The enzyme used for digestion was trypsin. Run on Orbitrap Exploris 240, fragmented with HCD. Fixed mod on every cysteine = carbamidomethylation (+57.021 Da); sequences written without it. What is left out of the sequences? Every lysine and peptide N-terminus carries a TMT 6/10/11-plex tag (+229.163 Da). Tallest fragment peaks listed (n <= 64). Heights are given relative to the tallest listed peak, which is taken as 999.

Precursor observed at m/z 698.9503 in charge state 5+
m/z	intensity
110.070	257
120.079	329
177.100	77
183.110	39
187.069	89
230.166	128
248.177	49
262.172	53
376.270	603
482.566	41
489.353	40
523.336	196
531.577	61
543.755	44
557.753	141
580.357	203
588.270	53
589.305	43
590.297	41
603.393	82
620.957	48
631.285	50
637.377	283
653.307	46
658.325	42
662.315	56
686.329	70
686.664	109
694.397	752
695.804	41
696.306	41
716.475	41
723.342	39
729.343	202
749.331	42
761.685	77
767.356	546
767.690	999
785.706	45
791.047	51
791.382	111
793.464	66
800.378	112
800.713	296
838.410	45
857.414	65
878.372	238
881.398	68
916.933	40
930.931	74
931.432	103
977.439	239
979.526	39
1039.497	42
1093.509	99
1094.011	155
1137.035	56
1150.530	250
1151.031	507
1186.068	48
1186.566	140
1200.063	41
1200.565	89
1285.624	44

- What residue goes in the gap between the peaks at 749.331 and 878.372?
  A difference of 129.041 is observed; it matches glutamate (E), residue mass 129.043.

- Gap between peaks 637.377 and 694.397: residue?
  Between the peaks lies a gap of 57.020, matching glycine (G), for which the residue mass is 57.021.

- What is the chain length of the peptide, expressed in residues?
  Number of residues: 28.

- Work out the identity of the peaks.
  [(376.270, "y1+ +K"), (523.336, "y2+ +F"), (262.172, "y2++"), (580.357, "y3+ +G"), (637.377, "y4+ +G"), (694.397, "y5+ +G"), (793.464, "y6+ +V"), (979.526, "y8+ +GE"), (589.305, "b4+"), (749.331, "b5+ +C"), (878.372, "b6+ +E"), (977.439, "b7+ +V"), (557.753, "b8++ +H"), (631.285, "b9++ +F"), (695.804, "b10++ +E"), (881.398, "b13++ +NTR"), (930.931, "b14++ +V"), (620.957, "b14+++"), (653.307, "b15+++ +P"), (686.329, "b16+++ +V"), (1093.509, "b17++ +E"), (729.343, "b17+++"), (1150.530, "b18++ +N"), (767.356, "b18+++"), (1200.063, "b19++ +V"), (800.378, "b19+++"), (187.069, "int. GE"), (110.070, "immonium H"), (120.079, "immonium F"), (230.166, "cleaved tag"), (686.664, "b16+++ M+1"), (696.306, "b10++ M+1"), (767.690, "b18+++ M+1"), (800.713, "b19+++ M+1"), (931.432, "b14++ M+1"), (1094.011, "b17++ M+1"), (1151.031, "b18++ M+1"), (1200.565, "b19++ M+1")]

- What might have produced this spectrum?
  GSNTCEVHFENTRVPVENVLGEVGGGFK
Confidence in the match: very high, 99%
Not ruled out: none

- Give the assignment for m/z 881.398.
  The peak at m/z 881.398 is assigned to b13++, which represents the first 13 residues (GSNTCEVHFENTR), charge 2+.

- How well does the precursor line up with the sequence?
  The calculated m/z equals 698.9616; accordingly, the error equals -16.2 ppm.

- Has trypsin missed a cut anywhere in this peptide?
  The missed-cleavage count is 1, with no cut after R13.